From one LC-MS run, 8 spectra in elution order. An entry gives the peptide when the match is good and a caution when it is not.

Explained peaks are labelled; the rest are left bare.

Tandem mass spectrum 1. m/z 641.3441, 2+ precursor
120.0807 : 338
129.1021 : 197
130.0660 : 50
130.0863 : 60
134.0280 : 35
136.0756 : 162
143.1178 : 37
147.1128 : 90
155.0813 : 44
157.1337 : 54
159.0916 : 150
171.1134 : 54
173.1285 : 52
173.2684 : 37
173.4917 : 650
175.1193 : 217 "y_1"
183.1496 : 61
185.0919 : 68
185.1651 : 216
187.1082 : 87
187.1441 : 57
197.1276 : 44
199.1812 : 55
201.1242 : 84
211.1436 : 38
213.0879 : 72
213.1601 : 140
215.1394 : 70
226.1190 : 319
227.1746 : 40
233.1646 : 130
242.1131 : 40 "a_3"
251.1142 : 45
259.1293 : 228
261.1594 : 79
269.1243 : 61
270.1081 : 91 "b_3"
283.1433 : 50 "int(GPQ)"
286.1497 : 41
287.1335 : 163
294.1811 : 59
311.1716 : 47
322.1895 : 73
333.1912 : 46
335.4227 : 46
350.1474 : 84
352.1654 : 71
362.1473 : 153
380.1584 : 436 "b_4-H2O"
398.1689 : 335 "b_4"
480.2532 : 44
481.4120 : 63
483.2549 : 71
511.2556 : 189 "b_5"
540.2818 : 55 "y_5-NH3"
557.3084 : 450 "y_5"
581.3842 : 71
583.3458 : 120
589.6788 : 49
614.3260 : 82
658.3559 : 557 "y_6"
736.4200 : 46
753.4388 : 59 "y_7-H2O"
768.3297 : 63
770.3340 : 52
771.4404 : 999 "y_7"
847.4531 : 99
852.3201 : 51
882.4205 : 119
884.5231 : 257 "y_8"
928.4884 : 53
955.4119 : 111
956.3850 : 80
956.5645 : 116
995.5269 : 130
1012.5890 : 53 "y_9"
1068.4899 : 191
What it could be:
  (+27.99)-SGPQILTPLGDR (confidence 0.75)
  S(+27.99)GPQILTPLGDR (confidence 0.10)
These differ only in where the modification sits.

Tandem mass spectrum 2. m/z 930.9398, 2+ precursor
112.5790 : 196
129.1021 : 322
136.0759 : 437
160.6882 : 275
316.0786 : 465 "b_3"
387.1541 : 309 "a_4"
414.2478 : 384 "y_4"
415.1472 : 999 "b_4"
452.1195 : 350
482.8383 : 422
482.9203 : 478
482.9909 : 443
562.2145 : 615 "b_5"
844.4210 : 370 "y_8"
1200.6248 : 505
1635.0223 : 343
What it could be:
  (+27.99)-DDGVFVQEVTQNSPAAR (confidence 0.40)

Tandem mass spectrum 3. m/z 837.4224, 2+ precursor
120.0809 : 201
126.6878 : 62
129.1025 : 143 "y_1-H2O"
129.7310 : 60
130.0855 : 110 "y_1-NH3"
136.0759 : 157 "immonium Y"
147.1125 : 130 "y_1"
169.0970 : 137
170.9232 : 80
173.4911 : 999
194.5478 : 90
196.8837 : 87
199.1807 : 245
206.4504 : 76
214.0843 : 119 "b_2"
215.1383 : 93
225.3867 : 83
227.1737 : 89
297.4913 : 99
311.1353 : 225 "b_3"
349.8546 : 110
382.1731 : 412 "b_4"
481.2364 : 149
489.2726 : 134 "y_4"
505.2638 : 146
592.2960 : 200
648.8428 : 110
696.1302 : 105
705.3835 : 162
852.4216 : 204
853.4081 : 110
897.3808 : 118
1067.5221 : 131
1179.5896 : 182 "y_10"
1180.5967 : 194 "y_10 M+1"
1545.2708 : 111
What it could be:
  (+27.99)-GQPAIIDGELYNEVK (confidence 0.40)

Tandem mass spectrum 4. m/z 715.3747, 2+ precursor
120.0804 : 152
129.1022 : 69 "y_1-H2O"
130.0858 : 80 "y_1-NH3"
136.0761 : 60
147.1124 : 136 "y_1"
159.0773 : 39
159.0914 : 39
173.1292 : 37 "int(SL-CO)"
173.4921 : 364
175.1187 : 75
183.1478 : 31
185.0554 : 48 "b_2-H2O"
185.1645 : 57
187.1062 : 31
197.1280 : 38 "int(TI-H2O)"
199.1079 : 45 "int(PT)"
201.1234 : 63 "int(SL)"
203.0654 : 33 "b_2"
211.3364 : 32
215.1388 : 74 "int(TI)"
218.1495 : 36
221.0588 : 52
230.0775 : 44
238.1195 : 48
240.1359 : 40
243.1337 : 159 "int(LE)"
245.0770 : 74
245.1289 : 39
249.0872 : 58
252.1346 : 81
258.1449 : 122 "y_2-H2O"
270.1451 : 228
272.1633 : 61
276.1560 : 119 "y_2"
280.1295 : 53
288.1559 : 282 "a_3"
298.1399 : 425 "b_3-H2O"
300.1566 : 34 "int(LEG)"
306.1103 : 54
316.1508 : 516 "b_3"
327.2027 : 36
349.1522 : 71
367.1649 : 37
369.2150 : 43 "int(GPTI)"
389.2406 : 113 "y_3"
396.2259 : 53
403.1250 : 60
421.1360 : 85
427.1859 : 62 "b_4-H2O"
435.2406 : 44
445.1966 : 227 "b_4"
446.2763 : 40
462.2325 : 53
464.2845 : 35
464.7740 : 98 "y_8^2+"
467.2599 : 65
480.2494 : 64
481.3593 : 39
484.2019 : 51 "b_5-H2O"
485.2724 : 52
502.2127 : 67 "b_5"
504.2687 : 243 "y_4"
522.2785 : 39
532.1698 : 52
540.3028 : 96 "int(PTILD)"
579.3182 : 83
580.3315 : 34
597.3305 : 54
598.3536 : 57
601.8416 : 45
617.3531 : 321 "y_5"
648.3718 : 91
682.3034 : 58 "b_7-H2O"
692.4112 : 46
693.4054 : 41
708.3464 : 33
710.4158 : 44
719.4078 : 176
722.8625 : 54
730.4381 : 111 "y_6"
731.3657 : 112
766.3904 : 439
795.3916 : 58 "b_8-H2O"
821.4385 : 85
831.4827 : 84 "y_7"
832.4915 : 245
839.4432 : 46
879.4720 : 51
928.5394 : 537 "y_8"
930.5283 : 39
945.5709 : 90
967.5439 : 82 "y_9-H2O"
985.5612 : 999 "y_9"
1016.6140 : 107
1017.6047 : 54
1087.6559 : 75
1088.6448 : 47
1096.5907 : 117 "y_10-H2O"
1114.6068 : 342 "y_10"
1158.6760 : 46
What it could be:
  (+27.99)-SSLEGPTILDIEK (confidence 0.55)
  S(+27.99)SLEGPTILDIEK (confidence 0.15)
  SS(+27.99)LEGPTILDIEK (confidence 0.15)
These differ only in where the modification sits.

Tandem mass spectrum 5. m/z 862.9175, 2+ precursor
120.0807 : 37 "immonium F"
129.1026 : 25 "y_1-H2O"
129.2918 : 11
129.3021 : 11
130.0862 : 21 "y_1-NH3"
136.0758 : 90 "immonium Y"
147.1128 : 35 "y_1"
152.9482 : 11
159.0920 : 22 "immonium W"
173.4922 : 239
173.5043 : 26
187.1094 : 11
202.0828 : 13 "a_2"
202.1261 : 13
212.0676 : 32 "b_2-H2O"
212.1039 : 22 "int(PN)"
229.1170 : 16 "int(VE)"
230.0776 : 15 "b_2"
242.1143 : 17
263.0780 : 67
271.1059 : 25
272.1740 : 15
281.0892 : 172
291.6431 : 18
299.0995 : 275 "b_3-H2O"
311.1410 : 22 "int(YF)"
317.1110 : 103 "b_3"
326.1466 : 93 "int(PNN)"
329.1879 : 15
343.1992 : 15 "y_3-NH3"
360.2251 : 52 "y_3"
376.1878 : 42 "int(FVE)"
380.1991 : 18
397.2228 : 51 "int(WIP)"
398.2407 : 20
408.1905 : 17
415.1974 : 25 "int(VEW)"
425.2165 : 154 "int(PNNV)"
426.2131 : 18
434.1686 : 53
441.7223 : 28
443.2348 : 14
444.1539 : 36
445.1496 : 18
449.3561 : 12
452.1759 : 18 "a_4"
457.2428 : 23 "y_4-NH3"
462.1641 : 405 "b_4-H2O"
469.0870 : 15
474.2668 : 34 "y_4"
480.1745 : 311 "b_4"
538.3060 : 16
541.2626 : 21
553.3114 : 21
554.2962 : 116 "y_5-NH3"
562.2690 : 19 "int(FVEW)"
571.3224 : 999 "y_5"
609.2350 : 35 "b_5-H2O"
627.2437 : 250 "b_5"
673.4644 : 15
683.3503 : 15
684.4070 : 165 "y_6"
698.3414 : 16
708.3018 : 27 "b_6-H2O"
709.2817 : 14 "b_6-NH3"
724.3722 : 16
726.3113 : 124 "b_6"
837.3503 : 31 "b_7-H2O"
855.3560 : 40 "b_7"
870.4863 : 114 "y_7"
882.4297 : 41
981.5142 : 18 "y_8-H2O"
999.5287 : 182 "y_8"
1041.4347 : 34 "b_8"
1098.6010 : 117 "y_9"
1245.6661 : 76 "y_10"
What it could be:
  (+27.99)-NSSYFVEWIPNNVK (confidence 0.90)

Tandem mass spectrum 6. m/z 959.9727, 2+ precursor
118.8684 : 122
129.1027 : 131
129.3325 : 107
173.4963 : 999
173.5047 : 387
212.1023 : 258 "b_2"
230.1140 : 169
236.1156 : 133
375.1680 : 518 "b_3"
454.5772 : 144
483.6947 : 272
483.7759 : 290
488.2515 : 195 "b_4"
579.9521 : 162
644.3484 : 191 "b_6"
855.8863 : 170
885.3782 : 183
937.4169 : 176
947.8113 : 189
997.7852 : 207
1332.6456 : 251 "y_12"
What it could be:
  PNYLVGANC(+58.01)VSVLIDHF (confidence 0.90)

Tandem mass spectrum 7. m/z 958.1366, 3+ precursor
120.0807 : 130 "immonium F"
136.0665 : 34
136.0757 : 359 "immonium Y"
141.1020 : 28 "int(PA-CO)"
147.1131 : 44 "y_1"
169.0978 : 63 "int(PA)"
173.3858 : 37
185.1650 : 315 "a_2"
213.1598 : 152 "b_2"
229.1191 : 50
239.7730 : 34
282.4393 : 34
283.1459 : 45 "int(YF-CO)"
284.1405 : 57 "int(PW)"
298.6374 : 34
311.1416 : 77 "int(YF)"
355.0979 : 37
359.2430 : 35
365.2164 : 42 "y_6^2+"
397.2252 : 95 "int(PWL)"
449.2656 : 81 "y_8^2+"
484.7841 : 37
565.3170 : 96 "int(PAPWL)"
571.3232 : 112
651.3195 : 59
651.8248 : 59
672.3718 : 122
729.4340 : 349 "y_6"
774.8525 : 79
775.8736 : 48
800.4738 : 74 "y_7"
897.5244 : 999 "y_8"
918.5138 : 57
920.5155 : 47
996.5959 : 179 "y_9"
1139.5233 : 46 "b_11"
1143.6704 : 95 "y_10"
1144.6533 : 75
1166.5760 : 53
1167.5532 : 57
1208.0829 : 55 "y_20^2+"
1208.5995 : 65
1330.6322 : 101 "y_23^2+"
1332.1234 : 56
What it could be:
  IVSSASTDLQDYTYYFVPAPWLSVK and a sodium ion in place of a proton (+21.982 Da), position not fixed by the fragments (confidence 0.40)

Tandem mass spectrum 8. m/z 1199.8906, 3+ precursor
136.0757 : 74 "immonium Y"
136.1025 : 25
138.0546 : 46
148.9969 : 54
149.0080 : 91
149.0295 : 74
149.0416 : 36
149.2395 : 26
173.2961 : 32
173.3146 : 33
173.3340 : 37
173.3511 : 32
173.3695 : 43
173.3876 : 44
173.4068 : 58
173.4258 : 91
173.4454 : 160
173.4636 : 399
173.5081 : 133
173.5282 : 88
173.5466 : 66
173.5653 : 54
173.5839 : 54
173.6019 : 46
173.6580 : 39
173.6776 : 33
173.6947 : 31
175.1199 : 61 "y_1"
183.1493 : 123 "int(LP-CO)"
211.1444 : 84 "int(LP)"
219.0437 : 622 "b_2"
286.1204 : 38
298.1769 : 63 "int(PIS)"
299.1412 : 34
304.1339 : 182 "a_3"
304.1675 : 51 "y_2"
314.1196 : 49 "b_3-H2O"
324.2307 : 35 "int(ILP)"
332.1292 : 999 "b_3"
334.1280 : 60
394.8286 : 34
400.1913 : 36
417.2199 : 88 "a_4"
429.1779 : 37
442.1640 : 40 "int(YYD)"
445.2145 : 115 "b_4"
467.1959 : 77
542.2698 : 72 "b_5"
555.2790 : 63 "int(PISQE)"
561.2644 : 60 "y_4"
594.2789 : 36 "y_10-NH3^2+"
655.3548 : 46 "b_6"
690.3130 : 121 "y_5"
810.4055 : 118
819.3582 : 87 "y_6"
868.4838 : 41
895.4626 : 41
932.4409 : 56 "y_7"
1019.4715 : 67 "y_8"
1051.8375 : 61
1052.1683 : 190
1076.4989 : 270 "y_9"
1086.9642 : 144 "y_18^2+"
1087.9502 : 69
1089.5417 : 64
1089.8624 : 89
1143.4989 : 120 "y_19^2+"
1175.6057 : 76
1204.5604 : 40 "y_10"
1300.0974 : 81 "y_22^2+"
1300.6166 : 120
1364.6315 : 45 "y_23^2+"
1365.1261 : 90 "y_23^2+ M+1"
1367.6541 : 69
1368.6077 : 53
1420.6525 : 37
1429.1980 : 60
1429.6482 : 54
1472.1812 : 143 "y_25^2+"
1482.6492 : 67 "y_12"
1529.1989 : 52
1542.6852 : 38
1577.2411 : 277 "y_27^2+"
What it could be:
  C(+58.01)GILPISQESLLLGDVAYYDYQGSLEEQEER plus a sodium ion in place of a proton (+21.982 Da), site not determined (confidence 0.90)

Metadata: The material is from Homo sapiens. Doxycycline-induced BirA-Rho GTPase, 50 uM biotin 16 h, RIPA lysis, streptavidin pulldown, gel stacking band, trypsin digestion, nanoLC 3 h gradient, Orbitrap Fusion HCD, Mascot search. Experimental condition: material: immortalized podocytes, streptavidin pulldown; treatment: BioID bait Rac1; genotype: nucleotide-free mutant. The digestion used trypsin. The mass spectrometer used for acquisition was Orbitrap Fusion.